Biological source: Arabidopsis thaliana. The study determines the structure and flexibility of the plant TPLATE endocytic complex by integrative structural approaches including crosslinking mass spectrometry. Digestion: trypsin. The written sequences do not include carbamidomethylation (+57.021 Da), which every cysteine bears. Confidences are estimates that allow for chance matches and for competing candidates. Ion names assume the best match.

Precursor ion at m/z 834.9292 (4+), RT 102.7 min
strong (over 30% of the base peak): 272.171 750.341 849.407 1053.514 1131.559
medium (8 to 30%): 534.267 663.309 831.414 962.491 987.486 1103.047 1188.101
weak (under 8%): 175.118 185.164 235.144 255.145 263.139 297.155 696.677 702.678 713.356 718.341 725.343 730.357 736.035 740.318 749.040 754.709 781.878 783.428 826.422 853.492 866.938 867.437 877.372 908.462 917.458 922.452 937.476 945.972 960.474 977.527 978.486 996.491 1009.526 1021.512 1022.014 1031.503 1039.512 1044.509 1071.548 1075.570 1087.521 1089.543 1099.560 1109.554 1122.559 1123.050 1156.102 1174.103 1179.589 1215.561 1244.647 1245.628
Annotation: 175.118 -> y1; 235.144 -> a2; 255.145 -> y2-NH3; 263.139 -> b2; 272.171 -> y2; 534.267 -> y4; 663.309 -> y5; 702.678 -> b19^3; 725.343 -> b12^2; 750.341 -> y6; 754.709 -> b21^3; 781.878 -> b13^2; 831.414 -> b14^2; 849.407 -> y7; 866.938 -> b15^2; 867.437 -> b15^2 M+1; 877.372 -> b7; 917.458 -> b16^2; 945.972 -> b17^2; 962.491 -> y8; 987.486 -> b18-H2O^2; 996.491 -> b18^2; 1044.509 -> b19-H2O^2; 1053.514 -> b19^2; 1075.570 -> y9; 1103.047 -> b20^2; 1122.559 -> b21-H2O^2; 1123.050 -> b21-NH3^2; 1131.559 -> b21^2; 1179.589 -> b22-NH3^2; 1188.101 -> b22^2; 1215.561 -> b10; 1244.647 -> b23^2
Peptide call: VYCM[+15.9949]VAHPLQPHLVATGTNVGIIVSEFDPR [very high, 99%]
Molecular formula: C149H234N40O43S2 | Calculated monoisotopic mass: 3335.6795 Da | Error: +2.5 ppm | Bonds covered: 20 of 29 | Stretches of unproven order: V1-Y2, C3-H7, P8-Q10, P11-H12, F27-D28